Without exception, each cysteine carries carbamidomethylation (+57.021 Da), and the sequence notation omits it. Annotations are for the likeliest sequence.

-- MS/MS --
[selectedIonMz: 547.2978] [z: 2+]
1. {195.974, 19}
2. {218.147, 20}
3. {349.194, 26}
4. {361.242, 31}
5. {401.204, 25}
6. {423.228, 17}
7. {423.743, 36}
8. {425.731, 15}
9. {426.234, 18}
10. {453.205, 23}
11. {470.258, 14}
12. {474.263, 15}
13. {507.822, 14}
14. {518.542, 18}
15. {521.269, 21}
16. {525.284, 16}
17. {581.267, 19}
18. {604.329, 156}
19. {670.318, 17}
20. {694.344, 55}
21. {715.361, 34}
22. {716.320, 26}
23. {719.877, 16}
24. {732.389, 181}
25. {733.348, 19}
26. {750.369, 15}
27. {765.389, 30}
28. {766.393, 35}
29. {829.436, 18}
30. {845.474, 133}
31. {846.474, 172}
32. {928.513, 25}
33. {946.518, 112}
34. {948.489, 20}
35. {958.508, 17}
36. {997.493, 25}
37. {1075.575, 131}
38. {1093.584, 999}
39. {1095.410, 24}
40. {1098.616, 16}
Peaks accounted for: {"y2 +K(hib)K": 361.242, "y4 +NE": 604.329, "y5 +Q": 732.389, "y6 +L": 845.474, "y7 +T": 946.518, "b6": 733.348, "y5-NH3": 715.361, "y7-H2O": 928.513, "b6-NH3": 716.320, "prec": 1093.584}
Rank 1: FTLQNEK(hib)K
Estimated probability: 70%
Other candidates: FTLQNEKK(hib) (prob. 15%)
Protein: Phospholipid scramblase 1 (Plscr1, Q9JJ00)
Protein positions: 226-233
Protein's organism: Mus musculus

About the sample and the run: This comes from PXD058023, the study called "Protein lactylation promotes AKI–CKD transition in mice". Organism(s): Mus musculus. Conditions of this sample: material: kidney. Digestion enzyme: trypsin. Mass spectrometer: timsTOF Pro. The peak lists were processed by MaxQuant, which moves fragments of known charge to their 1+ m/z.